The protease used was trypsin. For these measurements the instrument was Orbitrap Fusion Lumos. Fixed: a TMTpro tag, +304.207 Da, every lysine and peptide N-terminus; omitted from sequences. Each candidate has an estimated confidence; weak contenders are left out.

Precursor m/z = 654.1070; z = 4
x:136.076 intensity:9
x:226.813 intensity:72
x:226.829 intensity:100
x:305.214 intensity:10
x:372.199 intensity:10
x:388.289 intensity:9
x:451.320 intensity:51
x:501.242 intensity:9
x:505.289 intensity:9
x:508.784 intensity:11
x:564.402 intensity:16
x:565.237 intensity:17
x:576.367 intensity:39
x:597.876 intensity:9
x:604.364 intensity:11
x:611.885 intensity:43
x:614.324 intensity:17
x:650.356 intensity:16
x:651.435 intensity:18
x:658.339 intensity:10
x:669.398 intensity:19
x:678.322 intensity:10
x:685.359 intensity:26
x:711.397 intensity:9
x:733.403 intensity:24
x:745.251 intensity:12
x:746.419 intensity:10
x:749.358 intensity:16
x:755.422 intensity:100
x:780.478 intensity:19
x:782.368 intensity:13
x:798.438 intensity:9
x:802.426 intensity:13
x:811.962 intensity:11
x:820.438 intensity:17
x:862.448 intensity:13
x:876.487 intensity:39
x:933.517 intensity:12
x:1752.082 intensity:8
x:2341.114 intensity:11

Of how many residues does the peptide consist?
The peptide is 18 residues long.

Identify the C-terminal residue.
The residue is arginine (R).

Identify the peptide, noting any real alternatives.
- KALTEAN(+0.98)GDIELAIENM(+15.99)R, probability 0.99

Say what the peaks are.
305.214 is tag ion; 372.199 is y3-CH4SO; 501.242 is y4-CH4SO; 565.237 is y4; 576.367 is b5^2+; 611.885 is b6^2+; 614.324 is y5-CH4SO; 669.398 is b7^2+; 678.322 is y5; 685.359 is y6-CH4SO; 746.419 is b9-H2O^2+; 749.358 is y6; 755.422 is b9^2+; 811.962 is b10^2+; 862.448 is y7; 876.487 is b11^2+

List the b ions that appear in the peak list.
b5, b6, b7, b9, b10 and b11.

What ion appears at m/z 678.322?
Identity of m/z 678.322: y5 - the last 5 residues (IENMR), charge 1+.

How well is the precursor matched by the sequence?
The theoretical m/z is 654.1067, which gives an error of +0.5 ppm.

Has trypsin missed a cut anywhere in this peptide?
Missed cleavage count: 1; located after K1.